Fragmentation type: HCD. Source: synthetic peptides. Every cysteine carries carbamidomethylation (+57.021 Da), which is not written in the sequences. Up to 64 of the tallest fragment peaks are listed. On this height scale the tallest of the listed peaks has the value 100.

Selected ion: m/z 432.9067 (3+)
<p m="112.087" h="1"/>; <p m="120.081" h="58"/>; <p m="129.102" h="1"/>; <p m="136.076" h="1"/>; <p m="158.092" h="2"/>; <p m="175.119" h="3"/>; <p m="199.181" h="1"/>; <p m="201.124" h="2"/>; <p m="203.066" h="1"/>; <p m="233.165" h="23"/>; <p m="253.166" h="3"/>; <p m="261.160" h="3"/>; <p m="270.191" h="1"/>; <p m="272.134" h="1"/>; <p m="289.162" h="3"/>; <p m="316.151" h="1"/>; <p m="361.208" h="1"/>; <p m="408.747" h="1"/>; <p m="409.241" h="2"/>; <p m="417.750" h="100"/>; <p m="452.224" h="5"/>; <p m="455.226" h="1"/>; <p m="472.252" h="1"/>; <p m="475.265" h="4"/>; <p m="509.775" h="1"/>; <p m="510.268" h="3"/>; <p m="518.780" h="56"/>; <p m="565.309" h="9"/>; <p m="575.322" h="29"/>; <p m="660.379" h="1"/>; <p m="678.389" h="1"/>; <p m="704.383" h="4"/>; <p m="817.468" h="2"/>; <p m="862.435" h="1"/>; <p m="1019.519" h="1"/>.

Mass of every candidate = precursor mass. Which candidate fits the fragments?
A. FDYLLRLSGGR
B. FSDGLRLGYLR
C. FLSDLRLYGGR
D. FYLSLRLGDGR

C, that is, FLSDLRLYGGR.

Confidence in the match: 0.99
Assigned peaks: {"y1": 175.119, "y3": 289.162, "y4": 452.224, "y5": 565.309, "y6^2+": 361.208, "y7^2+": 417.750, "y8^2+": 475.265, "y9^2+": 518.780, "y10^2+": 575.322, "b2": 261.160, "y1-NH3": 158.092, "y3-NH3": 272.134, "y6-NH3": 704.383, "y7-NH3": 817.468, "y7-NH3^2+": 409.241, "y9-NH3": 1019.519, "y9-H2O^2+": 509.775, "y9-NH3^2+": 510.268, "a2": 233.165, "internal LS": 201.124, "internal SD": 203.066, "internal LR": 270.191, "internal LSD": 316.151, "internal SDLR": 472.252, "imm R-NH3": 112.087, "imm F": 120.081, "imm Y": 136.076}